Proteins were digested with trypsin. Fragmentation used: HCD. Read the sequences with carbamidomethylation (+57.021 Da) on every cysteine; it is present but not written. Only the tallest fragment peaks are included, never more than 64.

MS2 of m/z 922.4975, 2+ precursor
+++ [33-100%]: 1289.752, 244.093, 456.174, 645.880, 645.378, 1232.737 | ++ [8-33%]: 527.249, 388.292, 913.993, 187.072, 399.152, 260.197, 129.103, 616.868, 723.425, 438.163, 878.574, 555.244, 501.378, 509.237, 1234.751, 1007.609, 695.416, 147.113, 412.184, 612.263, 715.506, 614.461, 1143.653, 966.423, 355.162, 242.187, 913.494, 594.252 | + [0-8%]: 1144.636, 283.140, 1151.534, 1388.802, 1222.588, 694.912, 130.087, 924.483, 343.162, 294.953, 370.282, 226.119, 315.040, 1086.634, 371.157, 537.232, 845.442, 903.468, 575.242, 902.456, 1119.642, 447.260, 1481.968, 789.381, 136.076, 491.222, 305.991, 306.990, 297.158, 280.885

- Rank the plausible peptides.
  {"[-17.0265]-QTGEGVGPQEYTLLKLK": 0.99}

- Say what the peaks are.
  1289.752 y11
244.093 int. GEG
456.174 b5
645.880 y11++ iso1
645.378 y11++
1232.737 y10
527.249 a6
388.292 y3
913.993 parent-NH3++
187.072 int. GE
399.152 b4
260.197 y2
129.103 y1-H2O
616.868 y10++
723.425 y13++
438.163 b5-H2O
878.574 y7
555.244 b6
501.378 y4
1007.609 y8
147.113 y1
412.184 int. GPQE
612.263 b7
715.506 y6
614.461 y5
966.423 b10
355.162 int. PQE
242.187 y2-H2O
913.494 parent-H2O++
594.252 b7-H2O
283.140 int. GPQ
694.912 y12++
130.087 y1-NH3
343.162 int. GEGV
370.282 y3-H2O
226.119 int. PQ
371.157 a4
537.232 b6-H2O
136.076 immonium Y

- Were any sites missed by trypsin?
  1, C-terminal to K15.